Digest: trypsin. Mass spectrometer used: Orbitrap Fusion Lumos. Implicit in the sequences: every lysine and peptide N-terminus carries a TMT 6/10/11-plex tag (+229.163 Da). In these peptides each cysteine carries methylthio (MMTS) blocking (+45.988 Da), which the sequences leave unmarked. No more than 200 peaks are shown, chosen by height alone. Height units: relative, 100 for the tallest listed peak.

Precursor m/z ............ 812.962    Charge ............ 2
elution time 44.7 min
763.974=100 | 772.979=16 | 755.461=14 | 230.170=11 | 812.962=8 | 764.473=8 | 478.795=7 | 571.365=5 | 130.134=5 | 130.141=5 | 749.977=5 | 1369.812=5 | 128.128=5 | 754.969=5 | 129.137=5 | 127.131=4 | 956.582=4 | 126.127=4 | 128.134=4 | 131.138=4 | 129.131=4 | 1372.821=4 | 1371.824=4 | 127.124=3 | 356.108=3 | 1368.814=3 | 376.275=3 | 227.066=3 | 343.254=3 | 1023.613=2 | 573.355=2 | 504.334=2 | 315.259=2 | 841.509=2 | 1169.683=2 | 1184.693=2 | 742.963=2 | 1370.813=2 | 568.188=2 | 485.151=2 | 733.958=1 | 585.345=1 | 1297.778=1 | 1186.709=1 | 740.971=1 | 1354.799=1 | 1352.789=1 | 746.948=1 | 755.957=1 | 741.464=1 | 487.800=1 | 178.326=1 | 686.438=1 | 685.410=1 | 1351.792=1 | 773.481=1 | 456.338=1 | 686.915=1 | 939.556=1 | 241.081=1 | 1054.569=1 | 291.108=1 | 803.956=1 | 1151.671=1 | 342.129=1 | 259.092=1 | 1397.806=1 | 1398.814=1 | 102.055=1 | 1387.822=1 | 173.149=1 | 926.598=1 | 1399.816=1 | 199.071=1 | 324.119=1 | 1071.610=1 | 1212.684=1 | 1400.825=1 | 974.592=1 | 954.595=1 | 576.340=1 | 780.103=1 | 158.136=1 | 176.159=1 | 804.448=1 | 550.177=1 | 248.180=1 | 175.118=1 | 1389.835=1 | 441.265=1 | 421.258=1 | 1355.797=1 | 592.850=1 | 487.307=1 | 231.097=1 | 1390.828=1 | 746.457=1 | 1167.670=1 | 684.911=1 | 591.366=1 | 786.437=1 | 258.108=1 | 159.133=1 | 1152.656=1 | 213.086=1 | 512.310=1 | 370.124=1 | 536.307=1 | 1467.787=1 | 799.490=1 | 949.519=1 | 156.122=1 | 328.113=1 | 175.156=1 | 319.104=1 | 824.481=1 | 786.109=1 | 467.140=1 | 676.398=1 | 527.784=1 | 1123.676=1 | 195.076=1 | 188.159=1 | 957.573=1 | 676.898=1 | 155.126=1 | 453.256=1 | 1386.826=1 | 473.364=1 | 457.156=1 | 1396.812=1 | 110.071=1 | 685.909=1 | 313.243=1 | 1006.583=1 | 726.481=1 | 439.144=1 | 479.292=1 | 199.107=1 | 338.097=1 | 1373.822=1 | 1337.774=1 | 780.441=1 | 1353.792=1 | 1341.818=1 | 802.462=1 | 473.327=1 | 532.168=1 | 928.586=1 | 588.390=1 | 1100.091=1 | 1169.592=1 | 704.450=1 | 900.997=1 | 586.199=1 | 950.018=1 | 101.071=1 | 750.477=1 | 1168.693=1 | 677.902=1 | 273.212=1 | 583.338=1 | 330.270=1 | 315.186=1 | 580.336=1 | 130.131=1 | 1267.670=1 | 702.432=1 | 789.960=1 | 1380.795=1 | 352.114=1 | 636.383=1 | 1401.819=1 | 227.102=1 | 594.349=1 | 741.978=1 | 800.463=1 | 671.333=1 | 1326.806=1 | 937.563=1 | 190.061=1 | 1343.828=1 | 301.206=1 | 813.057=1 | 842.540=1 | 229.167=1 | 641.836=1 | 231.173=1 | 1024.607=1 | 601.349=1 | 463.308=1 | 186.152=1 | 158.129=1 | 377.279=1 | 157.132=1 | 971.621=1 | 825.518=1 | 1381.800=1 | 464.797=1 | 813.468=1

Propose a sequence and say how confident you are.
ILDNRIS(+79.97)QK (confidence 99%)

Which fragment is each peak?
101.071: Q immonium | 126.127: reporter ion | 127.124: reporter ion | 127.131: reporter ion | 128.128: reporter ion | 128.134: reporter ion | 129.131: reporter ion | 129.137: reporter ion | 130.131: reporter ion | 130.134: reporter ion | 130.141: reporter ion | 131.138: reporter ion | 230.170: intact tag | 231.173: intact tag iso1 | 315.259: a1 | 343.254: b1 | 376.275: y1 | 377.279: y1 iso1 | 421.258: b5(2+) | 456.338: b2 | 478.795: y6-H3PO4(2+) | 479.292: y6-H3PO4(2+) iso1 | 487.307: y2-NH3 | 504.334: y2 | 512.310: b7-H3PO4(2+) | 527.784: y6(2+) | 536.307: y7-H3PO4(2+) | 571.365: b3 | 573.355: y3-H3PO4 | 576.340: b8-H3PO4(2+) | 592.850: y8-H3PO4(2+) | 641.836: y8(2+) | 671.333: y3 | 685.410: b4 | 686.438: y4-H3PO4 | 763.974: precursor-H3PO4(2+) | 764.473: precursor-H3PO4(2+) iso1 | 803.956: precursor-H2O(2+) | 804.448: precursor-NH3(2+) | 812.962: precursor(2+) | 813.468: precursor(2+) iso1 | 824.481: b5-NH3 | 841.509: b5 | 842.540: y5-H3PO4 | 926.598: a6 | 937.563: b6-NH3 | 954.595: b6 | 956.582: y6-H3PO4 | 1023.613: b7-H3PO4 | 1054.569: y6 | 1071.610: y7-H3PO4 | 1151.671: b8-H3PO4 | 1169.592: y7 | 1184.693: y8-H3PO4

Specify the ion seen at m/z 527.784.
The ion observed at m/z 527.784 is y6(2+). It represents the last 6 residues (NRISQK), charge 2+.